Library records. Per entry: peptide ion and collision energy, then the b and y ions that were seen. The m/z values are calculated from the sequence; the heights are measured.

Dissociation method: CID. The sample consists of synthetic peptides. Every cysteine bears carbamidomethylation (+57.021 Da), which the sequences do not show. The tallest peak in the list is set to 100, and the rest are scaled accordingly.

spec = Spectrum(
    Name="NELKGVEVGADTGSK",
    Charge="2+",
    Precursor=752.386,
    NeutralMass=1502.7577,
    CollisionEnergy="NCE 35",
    ms2=[(234.14, 1, "y2"), (244.09, 8, "b2"), (291.17, 2, "y3"), (357.18, 23, "b3"), (392.21, 28, "y4"), (485.27, 2, "b4"), (507.24, 5, "y5"), (542.29, 4, "b5"), (574.30, 21, "y12^2"), (578.28, 4, "y6"), (630.84, 46, "y13^2"), (635.30, 27, "y7"), (641.36, 13, "b6"), (695.36, 3, "y14^2"), (734.37, 27, "y8"), (770.40, 5, "b7"), (863.41, 33, "y9"), (869.47, 10, "b8"), (926.49, 2, "b9"), (962.48, 13, "y10"), (997.53, 2, "b10"), (1019.50, 100, "y11"), (1112.56, 18, "b11"), (1147.60, 22, "y12"), (1213.61, 1, "b12"), (1260.68, 5, "y13"), (1357.66, 2, "b14")]
)

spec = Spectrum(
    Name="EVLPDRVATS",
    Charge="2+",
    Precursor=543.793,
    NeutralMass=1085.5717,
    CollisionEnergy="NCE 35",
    ms2=[(207.10, 14, "y2"), (229.12, 27, "b2"), (267.16, 2, "y5^2"), (278.13, 4, "y3"), (324.67, 21, "y6^2"), (342.20, 28, "b3"), (355.70, 4, "b6^2"), (373.20, 73, "y7^2"), (377.20, 4, "y4"), (429.74, 53, "y8^2"), (439.26, 4, "b4"), (440.75, 5, "b8^2"), (479.27, 12, "y9^2"), (491.27, 35, "b9^2"), (533.30, 16, "y5"), (554.28, 3, "b5"), (648.33, 4, "y6"), (710.38, 4, "b6"), (745.38, 100, "y7"), (809.45, 6, "b7"), (858.47, 24, "y8"), (880.49, 13, "b8"), (957.54, 2, "y9"), (981.54, 1, "b9")]
)

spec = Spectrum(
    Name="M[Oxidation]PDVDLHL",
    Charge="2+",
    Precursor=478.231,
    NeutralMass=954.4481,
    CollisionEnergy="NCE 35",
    ms2=[(245.10, 13, "b2"), (269.16, 24, "y2"), (356.19, 1, "y6^2"), (360.12, 5, "b3"), (382.24, 98, "y3"), (404.71, 17, "y7^2"), (412.68, 100, "b7^2"), (459.19, 14, "b4"), (497.27, 39, "y4"), (574.22, 59, "b5"), (596.34, 16, "y5"), (687.30, 16, "b6"), (711.37, 37, "y6"), (808.42, 23, "y7"), (824.36, 6, "b7")]
)

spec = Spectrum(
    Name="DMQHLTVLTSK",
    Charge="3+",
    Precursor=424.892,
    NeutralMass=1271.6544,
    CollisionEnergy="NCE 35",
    ms2=[(147.11, 2, "y1"), (224.64, 8, "y4^2"), (234.14, 3, "y2"), (247.07, 14, "b2"), (274.18, 5, "y5^2"), (313.14, 2, "b5^2"), (324.70, 1, "y6^2"), (335.19, 19, "y3"), (363.67, 19, "b6^2"), (375.13, 2, "b3"), (381.24, 6, "y7^2"), (413.20, 41, "b7^2"), (448.28, 35, "y4"), (449.77, 15, "y8^2"), (469.74, 7, "b8^2"), (512.19, 3, "b4"), (513.80, 100, "y9^2"), (520.27, 2, "b9^2"), (547.34, 23, "y5"), (579.32, 10, "y10^2"), (625.28, 2, "b5"), (648.39, 5, "y6"), (726.32, 7, "b6"), (761.48, 1, "y7"), (825.39, 4, "b7")]
)

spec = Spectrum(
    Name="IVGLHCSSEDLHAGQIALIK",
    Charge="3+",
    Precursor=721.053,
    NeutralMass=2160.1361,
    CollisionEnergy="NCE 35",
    ms2=[(213.16, 4, "b2"), (260.20, 6, "y2"), (260.67, 4, "b5^2"), (270.18, 13, "b3"), (279.20, 4, "y5^2"), (340.68, 8, "b6^2"), (343.23, 4, "y6^2"), (371.74, 4, "y7^2"), (373.28, 11, "y3"), (383.27, 11, "b4"), (384.20, 4, "b7^2"), (407.26, 2, "y8^2"), (427.71, 6, "b8^2"), (444.32, 8, "y4"), (475.79, 21, "y9^2"), (492.23, 11, "b9^2"), (520.32, 19, "b5"), (532.33, 58, "y10^2"), (549.75, 11, "b10^2"), (557.40, 19, "y5"), (589.85, 28, "y11^2"), (606.29, 11, "b11^2"), (654.37, 49, "y12^2"), (674.82, 38, "b12^2"), (680.35, 13, "b6"), (685.46, 26, "y6"), (697.89, 32, "y13^2"), (710.34, 66, "b13^2"), (738.85, 8, "b14^2"), (741.40, 19, "y14^2"), (742.48, 60, "y7"), (767.39, 8, "b7"), (802.88, 11, "b15^2"), (813.52, 100, "y8"), (821.42, 43, "y15^2"), (854.42, 8, "b8"), (859.42, 25, "b16^2"), (889.95, 87, "y16^2"), (894.94, 74, "b17^2"), (946.49, 19, "y17^2"), (950.58, 26, "y9"), (951.48, 74, "b18^2"), (975.00, 92, "y18^2"), (983.46, 11, "b9"), (1008.02, 15, "b19^2"), (1024.53, 11, "y19^2"), (1063.66, 4, "y10"), (1098.49, 60, "b10"), (1211.57, 19, "b11")]
)

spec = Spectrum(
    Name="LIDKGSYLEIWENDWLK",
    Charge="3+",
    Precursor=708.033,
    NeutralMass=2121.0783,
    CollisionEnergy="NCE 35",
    ms2=[(227.18, 2, "b2"), (260.20, 6, "y2"), (342.20, 2, "b3"), (446.28, 12, "y3"), (470.30, 4, "b4"), (495.74, 56, "y7^2"), (510.27, 35, "b9^2"), (552.28, 46, "y8^2"), (561.30, 9, "y4"), (566.82, 58, "b10^2"), (614.35, 3, "b6"), (616.80, 25, "y9^2"), (659.86, 52, "b11^2"), (673.34, 5, "y10^2"), (675.35, 53, "y5"), (724.38, 18, "b12^2"), (777.41, 9, "b7"), (781.40, 9, "b13^2"), (804.39, 77, "y6"), (826.90, 2, "y13^2"), (838.91, 9, "b14^2"), (890.50, 14, "b8"), (931.95, 33, "b15^2"), (948.46, 14, "y15^2"), (988.49, 82, "b16^2"), (990.47, 100, "y7"), (1005.00, 2, "y16^2"), (1019.54, 66, "b9"), (1103.55, 11, "y8"), (1132.62, 51, "b10"), (1232.59, 6, "y9"), (1318.70, 2, "b11")]
)

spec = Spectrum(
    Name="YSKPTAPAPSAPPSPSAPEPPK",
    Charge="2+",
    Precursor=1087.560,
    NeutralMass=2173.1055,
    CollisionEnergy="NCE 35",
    ms2=[(341.22, 12, "y3"), (552.29, 1, "y11^2"), (567.31, 9, "y5"), (638.35, 2, "y6"), (648.34, 15, "b6"), (679.85, 2, "y14^2"), (745.39, 2, "b7"), (763.90, 12, "y16^2"), (799.41, 3, "y17^2"), (816.43, 12, "b8"), (822.44, 17, "y8"), (898.46, 27, "y19^2"), (909.47, 5, "y9"), (962.51, 19, "y20^2"), (965.98, 1, "b20^2"), (1000.51, 3, "b10"), (1006.03, 2, "y21^2"), (1006.52, 8, "y10"), (1071.55, 33, "b11"), (1103.57, 82, "y11"), (1168.60, 5, "b12"), (1174.61, 7, "y12"), (1261.64, 3, "y13"), (1352.68, 9, "b14"), (1358.70, 64, "y14"), (1429.73, 6, "y15"), (1526.78, 100, "y16"), (1536.77, 3, "b16"), (1597.82, 11, "y17"), (1607.81, 22, "b17"), (1698.87, 3, "y18"), (1704.86, 1, "b18"), (1795.92, 15, "y19"), (1833.90, 45, "b19")]
)